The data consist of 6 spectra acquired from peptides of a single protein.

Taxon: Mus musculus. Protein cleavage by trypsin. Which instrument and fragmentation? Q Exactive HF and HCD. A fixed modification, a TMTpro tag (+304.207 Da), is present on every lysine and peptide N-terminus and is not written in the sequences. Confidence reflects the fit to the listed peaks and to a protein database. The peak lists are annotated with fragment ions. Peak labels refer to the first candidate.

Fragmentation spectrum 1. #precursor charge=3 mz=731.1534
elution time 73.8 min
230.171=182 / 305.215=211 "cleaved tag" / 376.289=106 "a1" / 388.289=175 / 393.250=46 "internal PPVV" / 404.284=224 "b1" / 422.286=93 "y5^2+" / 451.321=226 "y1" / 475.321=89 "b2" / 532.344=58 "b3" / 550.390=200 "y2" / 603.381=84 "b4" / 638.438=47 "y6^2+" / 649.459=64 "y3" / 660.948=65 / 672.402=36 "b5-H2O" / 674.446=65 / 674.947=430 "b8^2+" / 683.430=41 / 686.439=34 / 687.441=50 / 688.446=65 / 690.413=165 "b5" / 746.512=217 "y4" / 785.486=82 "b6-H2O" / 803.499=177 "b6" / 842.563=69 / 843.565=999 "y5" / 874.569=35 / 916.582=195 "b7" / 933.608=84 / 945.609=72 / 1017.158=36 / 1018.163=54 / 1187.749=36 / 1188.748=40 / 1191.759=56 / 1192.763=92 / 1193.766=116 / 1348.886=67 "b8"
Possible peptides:
* VAGASLLKPPVVK (confidence 0.99)

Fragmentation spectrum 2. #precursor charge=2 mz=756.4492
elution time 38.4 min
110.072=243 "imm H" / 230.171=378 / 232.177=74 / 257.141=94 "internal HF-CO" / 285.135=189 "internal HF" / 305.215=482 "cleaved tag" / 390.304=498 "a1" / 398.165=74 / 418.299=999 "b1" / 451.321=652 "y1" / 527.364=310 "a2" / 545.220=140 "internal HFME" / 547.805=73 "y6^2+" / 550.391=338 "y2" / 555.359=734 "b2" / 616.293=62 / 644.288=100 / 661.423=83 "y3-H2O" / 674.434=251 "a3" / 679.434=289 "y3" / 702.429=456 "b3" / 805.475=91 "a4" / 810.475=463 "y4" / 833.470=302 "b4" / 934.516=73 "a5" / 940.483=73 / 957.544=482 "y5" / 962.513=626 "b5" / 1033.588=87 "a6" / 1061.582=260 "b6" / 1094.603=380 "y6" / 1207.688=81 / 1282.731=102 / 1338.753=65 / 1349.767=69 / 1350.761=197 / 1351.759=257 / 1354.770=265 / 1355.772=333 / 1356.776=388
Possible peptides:
* LHFMEVK (confidence 0.99)

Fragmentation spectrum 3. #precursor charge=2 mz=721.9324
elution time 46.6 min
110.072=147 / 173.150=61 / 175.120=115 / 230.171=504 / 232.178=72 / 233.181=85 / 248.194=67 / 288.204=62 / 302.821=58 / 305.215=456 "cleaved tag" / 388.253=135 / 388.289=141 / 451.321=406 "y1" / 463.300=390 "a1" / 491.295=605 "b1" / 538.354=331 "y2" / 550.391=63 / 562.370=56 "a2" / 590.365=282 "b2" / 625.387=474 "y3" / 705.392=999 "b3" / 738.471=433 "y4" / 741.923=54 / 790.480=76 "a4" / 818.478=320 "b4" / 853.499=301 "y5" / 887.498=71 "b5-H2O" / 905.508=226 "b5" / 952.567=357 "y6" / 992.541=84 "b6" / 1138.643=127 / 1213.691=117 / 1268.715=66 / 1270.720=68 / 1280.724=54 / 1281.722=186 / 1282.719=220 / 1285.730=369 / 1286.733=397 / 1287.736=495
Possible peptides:
* WVDLSSK (confidence 0.99)

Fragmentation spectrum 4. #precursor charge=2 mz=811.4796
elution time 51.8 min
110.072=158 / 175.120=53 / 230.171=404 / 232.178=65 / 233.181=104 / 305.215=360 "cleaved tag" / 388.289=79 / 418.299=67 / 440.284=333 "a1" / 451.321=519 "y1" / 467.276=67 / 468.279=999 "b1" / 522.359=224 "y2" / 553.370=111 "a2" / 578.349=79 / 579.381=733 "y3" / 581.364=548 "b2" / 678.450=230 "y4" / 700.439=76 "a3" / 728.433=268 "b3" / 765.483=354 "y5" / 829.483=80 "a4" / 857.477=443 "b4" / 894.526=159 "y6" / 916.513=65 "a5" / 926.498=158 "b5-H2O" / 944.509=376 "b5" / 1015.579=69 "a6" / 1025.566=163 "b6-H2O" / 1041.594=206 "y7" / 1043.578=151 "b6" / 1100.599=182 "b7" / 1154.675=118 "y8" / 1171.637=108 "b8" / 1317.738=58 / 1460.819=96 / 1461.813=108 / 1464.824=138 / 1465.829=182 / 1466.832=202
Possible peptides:
* YIFESVGAK (confidence 0.99)

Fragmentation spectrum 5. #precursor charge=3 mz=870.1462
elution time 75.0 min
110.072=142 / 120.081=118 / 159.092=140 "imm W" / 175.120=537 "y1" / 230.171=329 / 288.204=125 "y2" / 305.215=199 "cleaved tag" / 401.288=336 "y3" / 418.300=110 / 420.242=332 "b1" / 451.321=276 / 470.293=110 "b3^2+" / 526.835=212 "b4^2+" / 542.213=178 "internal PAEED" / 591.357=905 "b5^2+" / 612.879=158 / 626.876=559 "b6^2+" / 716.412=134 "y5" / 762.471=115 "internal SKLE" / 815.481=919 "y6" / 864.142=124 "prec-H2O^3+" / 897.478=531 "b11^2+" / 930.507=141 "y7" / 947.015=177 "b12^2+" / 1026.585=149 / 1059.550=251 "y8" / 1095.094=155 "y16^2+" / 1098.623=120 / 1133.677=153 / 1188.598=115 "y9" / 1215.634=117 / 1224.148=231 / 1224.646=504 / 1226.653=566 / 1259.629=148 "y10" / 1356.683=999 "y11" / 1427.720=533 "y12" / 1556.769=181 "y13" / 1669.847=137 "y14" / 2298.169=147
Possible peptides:
* DSKLEAPAEEDVWEILR (confidence 0.99)

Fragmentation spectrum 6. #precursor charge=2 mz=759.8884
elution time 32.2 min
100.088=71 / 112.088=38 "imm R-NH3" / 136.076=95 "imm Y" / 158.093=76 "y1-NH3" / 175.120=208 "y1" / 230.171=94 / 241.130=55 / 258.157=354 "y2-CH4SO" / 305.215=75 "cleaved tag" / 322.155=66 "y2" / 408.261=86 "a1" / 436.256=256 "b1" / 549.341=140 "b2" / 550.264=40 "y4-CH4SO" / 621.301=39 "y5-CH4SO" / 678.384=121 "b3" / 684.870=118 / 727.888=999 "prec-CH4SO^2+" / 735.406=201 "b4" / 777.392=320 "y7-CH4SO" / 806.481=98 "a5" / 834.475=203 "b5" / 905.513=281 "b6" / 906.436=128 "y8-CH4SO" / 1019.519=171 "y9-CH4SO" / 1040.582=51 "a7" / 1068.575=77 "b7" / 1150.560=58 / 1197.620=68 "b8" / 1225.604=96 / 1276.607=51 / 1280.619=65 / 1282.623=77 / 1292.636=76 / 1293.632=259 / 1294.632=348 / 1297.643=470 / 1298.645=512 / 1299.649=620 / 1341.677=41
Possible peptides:
* MIEGVAYEM[Oxidation]R (confidence 0.99)

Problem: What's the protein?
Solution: Myosin-binding protein C, cardiac-type (Mybpc3, O70468).

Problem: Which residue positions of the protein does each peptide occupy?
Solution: VAGASLLKPPVVK (176-188), WVDLSSK (194-200), DSKLEAPAEEDVWEILR (306-322), YIFESVGAK (406-414), LHFMEVK (625-631), MIEGVAYEMR (832-841).

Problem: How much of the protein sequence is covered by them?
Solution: 63 of 1270 residues (5%).